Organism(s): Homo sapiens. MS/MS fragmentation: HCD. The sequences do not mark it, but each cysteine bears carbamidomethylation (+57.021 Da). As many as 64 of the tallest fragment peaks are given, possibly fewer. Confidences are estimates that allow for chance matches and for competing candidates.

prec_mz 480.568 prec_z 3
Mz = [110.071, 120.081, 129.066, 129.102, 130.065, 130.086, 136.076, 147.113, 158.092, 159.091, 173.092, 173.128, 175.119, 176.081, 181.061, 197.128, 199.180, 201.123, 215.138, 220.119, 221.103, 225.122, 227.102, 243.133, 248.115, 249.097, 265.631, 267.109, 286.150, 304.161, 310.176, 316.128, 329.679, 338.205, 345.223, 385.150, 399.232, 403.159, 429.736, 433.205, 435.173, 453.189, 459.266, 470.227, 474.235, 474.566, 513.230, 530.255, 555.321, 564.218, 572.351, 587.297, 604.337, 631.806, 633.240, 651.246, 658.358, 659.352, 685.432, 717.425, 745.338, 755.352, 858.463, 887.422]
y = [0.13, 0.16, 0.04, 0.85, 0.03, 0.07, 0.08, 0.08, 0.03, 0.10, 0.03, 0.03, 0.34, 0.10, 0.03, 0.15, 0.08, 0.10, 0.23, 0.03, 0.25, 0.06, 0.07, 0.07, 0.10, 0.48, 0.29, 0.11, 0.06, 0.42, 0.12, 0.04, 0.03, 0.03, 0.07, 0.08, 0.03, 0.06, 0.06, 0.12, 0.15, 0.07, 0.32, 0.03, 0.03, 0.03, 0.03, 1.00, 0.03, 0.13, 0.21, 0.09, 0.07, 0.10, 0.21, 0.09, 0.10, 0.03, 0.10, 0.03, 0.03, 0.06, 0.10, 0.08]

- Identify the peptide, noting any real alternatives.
    Q[Deamidated]HWESLKPEER (0.99)

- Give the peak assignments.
  110.071 (immonium H), 158.092 (y1-NH3), 159.091 (immonium W), 173.128 (internal SL-CO), 175.119 (y1), 201.123 (internal SL), 227.102 (internal PE), 249.097 (b2-H2O), 265.631 (y4++), 267.109 (b2), 286.150 (y2-H2O), 304.161 (y2), 316.128 (internal WE), 329.679 (y5++), 385.150 (internal WES-H2O), 403.159 (internal WES), 429.736 (y7++), 433.205 (y3), 435.173 (b3-H2O), 453.189 (b3), 474.566 (parent-H2O+++), 513.230 (y4-NH3), 530.255 (y4), 564.218 (b4-H2O), 587.297 (y9++), 651.246 (b5-H2O), 858.463 (y7)

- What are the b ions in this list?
  b2 and b3.